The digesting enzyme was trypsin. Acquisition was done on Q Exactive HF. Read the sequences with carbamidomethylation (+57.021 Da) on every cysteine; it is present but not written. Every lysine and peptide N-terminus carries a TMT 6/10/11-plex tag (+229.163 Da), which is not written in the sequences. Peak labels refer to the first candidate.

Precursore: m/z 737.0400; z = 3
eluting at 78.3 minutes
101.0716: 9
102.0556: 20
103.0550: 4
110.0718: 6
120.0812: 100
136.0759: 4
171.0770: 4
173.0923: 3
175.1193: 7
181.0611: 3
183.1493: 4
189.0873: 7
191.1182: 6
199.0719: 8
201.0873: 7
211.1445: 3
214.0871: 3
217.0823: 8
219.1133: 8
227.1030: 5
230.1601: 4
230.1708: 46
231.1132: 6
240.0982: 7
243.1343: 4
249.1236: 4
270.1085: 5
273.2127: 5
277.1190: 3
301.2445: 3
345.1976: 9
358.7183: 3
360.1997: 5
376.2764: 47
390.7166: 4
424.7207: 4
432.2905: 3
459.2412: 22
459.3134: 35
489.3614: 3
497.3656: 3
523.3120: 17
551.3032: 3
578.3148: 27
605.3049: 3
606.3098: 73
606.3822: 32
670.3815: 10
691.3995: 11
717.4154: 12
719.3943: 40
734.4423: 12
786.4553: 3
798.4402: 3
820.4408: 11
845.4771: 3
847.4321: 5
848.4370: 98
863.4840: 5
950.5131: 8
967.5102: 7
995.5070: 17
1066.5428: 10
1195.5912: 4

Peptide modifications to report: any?
Yes, this peptide carries oxidation on M13.

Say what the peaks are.
101.07 -> immonium Q, 102.06 -> immonium E, 120.08 -> immonium F, 173.09 -> int AE-CO, 189.09 -> int ES-CO, 191.12 -> int FA-CO, 199.07 -> int ES-H2O, 201.09 -> int AE, 217.08 -> int ES, 219.11 -> int FA, 230.17 -> intact tag, 243.13 -> int IE, 249.12 -> int EF-CO, 277.12 -> int EF, 345.20 -> b1, 376.28 -> y1, 459.24 -> b2, 459.31 -> y2-CH4SO, 523.31 -> y2, 578.31 -> a3, 606.31 -> b3, 606.38 -> y3-CH4SO, 670.38 -> y3, 691.40 -> a4, 719.39 -> b4, 734.44 -> y4-CH4SO, 798.44 -> y4, 820.44 -> a5, 848.44 -> b5, 863.48 -> y5-CH4SO, 950.51 -> y6-CH4SO, 967.51 -> a6, 995.51 -> b6, 1066.54 -> b7, 1195.59 -> b8

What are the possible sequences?
  DNFIEFAESEQFM(+15.99)K | 0.99

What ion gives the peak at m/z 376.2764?
The signal at m/z 376.2764 is annotated y1: the last residue (K), charge 1+.

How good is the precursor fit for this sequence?
Expected m/z 737.0344; deviation +7.6 ppm.